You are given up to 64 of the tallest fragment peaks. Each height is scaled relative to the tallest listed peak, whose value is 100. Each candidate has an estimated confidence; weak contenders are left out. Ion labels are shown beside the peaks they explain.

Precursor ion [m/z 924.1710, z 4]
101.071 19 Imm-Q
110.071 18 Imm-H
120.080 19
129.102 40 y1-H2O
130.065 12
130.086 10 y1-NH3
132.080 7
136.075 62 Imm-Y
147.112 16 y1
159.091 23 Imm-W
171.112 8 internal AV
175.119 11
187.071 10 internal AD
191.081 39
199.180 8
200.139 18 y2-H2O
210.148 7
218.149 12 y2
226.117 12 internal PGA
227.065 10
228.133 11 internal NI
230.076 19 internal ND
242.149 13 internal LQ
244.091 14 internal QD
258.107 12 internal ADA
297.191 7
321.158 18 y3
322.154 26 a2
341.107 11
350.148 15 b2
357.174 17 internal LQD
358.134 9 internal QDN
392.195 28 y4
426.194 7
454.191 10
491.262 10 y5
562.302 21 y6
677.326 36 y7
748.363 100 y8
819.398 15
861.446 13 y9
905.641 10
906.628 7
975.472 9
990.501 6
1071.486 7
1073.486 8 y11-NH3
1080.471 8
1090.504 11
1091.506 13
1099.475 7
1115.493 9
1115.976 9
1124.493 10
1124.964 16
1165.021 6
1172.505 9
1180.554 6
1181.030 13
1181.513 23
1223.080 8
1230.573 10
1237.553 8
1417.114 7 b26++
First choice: YWCNDGKTPGAVNACHLSC(pam)SALLQDNIADAVACAK (30%)
Precursor neutral mass: 3692.655 Da

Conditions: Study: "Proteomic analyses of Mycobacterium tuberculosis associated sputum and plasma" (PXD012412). The study covers Mycobacterium tuberculosis and Homo sapiens. Proteomic survey of sputum and blood plasma from people with active tuberculosis, latent tuberculosis and healthy individuals, aiming to find biomarkers that distinguish infection outcomes. Digestion: trypsin. Acquired on Q Exactive with HCD.